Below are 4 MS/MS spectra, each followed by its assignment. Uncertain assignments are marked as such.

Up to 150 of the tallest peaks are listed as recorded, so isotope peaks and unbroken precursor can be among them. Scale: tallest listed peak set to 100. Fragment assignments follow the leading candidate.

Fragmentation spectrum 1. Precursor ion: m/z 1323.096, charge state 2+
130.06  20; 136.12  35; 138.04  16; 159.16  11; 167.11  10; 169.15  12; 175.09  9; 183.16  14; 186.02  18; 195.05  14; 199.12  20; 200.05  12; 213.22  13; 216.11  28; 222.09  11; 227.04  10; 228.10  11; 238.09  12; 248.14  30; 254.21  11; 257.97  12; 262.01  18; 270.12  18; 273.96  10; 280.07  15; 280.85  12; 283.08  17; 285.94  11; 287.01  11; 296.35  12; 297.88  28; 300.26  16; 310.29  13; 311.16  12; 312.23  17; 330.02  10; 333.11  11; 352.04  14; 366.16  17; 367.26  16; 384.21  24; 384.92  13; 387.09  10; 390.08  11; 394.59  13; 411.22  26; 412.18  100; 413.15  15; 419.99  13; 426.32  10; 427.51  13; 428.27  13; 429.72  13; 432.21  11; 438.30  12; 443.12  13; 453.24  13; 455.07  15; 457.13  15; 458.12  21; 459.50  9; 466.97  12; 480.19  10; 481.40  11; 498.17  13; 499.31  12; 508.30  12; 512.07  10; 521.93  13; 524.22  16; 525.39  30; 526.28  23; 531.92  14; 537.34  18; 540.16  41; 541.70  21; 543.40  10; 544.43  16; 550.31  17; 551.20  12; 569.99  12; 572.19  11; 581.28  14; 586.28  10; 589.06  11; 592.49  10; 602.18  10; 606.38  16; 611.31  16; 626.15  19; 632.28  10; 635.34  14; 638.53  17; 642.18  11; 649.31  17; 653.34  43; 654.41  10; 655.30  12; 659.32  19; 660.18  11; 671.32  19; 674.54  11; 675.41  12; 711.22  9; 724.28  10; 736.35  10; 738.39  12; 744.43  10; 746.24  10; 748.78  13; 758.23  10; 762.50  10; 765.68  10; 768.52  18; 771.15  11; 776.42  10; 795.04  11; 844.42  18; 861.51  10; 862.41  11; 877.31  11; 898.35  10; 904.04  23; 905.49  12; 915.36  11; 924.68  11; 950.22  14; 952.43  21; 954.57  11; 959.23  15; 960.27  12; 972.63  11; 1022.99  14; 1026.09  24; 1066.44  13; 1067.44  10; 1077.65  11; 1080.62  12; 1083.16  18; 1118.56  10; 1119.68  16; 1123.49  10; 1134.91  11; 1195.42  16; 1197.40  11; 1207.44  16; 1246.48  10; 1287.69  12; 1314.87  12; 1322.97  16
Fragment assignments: no assignments
Putative peptide: unidentified

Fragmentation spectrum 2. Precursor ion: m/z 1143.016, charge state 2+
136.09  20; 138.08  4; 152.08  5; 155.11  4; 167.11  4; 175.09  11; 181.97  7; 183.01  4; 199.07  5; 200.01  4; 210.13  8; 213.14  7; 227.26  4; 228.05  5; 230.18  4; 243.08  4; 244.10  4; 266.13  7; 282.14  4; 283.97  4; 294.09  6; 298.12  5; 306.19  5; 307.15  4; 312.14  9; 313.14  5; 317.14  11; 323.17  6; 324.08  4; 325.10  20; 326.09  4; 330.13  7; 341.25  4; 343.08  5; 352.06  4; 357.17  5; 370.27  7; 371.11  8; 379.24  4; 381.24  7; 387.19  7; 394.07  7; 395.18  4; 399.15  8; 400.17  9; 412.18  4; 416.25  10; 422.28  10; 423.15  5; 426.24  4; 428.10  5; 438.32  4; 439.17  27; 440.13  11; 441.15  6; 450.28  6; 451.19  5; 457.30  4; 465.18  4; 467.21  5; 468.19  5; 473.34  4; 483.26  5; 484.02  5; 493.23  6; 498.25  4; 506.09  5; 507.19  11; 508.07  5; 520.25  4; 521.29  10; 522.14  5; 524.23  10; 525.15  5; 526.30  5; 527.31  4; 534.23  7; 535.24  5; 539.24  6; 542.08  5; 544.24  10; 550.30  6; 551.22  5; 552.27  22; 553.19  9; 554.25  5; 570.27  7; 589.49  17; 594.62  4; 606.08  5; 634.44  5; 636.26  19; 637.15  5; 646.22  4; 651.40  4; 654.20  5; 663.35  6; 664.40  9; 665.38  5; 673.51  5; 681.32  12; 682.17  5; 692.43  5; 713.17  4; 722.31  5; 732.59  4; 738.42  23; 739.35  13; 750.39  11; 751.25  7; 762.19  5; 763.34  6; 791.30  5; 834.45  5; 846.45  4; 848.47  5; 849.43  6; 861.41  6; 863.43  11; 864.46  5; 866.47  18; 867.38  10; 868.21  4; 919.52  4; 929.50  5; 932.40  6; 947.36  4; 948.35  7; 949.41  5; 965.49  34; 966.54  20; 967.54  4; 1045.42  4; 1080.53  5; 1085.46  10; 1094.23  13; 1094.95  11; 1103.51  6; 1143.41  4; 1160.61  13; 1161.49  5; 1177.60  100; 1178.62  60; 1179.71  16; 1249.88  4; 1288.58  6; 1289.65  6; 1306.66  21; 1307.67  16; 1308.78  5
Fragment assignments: 175.09 [y1]; 181.97 [b2-NH3]; 199.07 [b2]; 294.09 [b3-H2O]; 312.14 [b3]; 317.14 [y3]; 381.24 [b4-H2O]; 399.15 [b4]; 416.25 [y4]; 468.19 [b5-H3PO4]; 539.24 [b6-H3PO4]; 544.24 [y5]; 589.49 [y11 2+]; 654.20 [b7-H3PO4]; 663.35 [y6-H2O]; 664.40 [y6-NH3]; 665.38 [y6-NH3 13C]; 681.32 [y6]; 682.17 [y6 13C]; 738.42 [y7]; 739.35 [y7 13C]; 866.47 [y8]; 867.38 [y8 13C]; 965.49 [y9]; 966.54 [y9 13C]; 1080.53 [y10]; 1094.23 [precursor-H3PO4 2+]; 1160.61 [y11-NH3]; 1161.49 [y11-NH3 13C]; 1177.60 [y11]; 1178.62 [y11 13C]; 1289.65 [y12-NH3]; 1306.66 [y12]; 1307.67 [y12 13C]
Putative peptide: (-nh3)-QSLSS(ph)ADNLEPDVQGHQVAAR (65%); alternatively (-nh3)-QSLS(ph)SADNLEPDVQGHQVAAR (35%)

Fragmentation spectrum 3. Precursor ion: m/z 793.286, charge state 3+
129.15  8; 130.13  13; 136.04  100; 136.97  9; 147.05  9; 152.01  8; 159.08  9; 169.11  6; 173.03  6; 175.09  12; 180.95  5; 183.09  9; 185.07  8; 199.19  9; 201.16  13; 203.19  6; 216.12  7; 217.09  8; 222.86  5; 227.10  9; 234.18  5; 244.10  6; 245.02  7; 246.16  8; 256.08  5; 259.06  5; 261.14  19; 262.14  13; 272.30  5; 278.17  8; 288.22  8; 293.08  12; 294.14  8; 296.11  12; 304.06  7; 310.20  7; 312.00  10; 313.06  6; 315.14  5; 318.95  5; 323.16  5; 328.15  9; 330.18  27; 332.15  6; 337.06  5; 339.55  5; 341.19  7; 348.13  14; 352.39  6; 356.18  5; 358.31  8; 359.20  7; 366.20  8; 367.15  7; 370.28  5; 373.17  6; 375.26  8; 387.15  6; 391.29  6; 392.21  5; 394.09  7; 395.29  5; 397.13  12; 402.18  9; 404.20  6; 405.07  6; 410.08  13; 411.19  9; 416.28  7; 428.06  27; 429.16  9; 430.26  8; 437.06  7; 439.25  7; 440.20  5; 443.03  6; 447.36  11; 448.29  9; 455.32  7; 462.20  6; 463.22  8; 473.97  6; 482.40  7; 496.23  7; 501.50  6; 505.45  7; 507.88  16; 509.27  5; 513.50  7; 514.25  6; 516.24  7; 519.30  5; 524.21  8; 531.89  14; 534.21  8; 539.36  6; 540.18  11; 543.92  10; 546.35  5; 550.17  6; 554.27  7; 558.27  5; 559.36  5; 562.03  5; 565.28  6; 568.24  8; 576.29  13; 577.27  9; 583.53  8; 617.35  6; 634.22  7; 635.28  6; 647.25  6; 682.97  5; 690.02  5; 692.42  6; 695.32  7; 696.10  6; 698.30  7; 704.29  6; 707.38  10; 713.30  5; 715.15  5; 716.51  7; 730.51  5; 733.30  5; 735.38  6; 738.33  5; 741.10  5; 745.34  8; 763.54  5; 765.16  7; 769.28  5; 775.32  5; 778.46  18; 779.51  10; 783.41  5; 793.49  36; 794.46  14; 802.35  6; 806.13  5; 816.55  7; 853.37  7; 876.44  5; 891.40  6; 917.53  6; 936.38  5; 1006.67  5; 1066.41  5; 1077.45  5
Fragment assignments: no assignments
Putative peptide: none found

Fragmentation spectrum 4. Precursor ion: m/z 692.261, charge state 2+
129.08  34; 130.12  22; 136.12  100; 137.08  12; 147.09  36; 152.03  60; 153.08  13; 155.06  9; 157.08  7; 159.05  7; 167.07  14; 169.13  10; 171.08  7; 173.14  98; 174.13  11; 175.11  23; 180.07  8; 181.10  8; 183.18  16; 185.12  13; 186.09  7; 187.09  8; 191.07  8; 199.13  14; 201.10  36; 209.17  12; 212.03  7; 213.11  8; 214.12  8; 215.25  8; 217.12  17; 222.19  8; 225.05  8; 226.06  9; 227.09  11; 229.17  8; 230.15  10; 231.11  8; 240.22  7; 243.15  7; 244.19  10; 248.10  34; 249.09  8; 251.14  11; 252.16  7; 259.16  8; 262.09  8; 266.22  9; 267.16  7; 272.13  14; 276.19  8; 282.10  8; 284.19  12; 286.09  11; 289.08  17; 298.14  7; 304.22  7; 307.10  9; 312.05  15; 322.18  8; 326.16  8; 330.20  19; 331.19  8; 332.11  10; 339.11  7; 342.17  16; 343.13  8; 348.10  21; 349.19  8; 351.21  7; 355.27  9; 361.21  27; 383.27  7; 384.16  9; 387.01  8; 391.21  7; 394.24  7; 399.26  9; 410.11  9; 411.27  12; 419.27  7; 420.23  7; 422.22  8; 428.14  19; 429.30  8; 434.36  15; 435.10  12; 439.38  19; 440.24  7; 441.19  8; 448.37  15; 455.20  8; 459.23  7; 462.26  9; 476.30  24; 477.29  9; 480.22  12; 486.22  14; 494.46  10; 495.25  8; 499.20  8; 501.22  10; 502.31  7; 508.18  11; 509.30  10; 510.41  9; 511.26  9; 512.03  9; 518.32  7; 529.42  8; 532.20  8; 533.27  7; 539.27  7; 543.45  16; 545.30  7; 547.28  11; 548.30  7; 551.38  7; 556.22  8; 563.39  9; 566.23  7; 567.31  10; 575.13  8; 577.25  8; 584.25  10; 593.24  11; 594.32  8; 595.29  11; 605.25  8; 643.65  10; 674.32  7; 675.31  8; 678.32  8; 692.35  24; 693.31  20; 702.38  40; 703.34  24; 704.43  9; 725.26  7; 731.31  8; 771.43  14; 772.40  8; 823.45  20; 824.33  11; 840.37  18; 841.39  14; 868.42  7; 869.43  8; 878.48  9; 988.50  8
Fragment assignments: 129.08 [y1-H2O]; 147.09 [y1]; 173.14 [a2]; 183.18 [b2-H2O]; 201.10 [b2]; 230.15 [y2-H2O]; 248.10 [y2]; 330.20 [b3-H2O]; 348.10 [b3]; 361.21 [y3]; 459.23 [y4-NH3]; 476.30 [y4]; 477.29 [y4 13C]; 584.25 [b5-H3PO4]; 605.25 [y5]; 702.38 [y6]; 703.34 [y6 13C]; 771.43 [y7-H3PO4]; 772.40 [y7-H3PO4 13C]; 869.43 [y7]
Putative peptide: SLM(ox)S(ph)S(ph)PEDLTK (85%); alternatively S(ph)LM(ox)SS(ph)PEDLTK (10%)
Mods: oxidation on M3, phosphorylation on S4 and phosphorylation on S5 | Monoisotopic mass: 1382.5078 Da | Bond coverage: 9 of 10

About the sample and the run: Organism: Mus musculus. Recorded on Orbitrap Fusion Lumos. Low-resolution MS/MS; allow 0.5 m/z on fragment masses.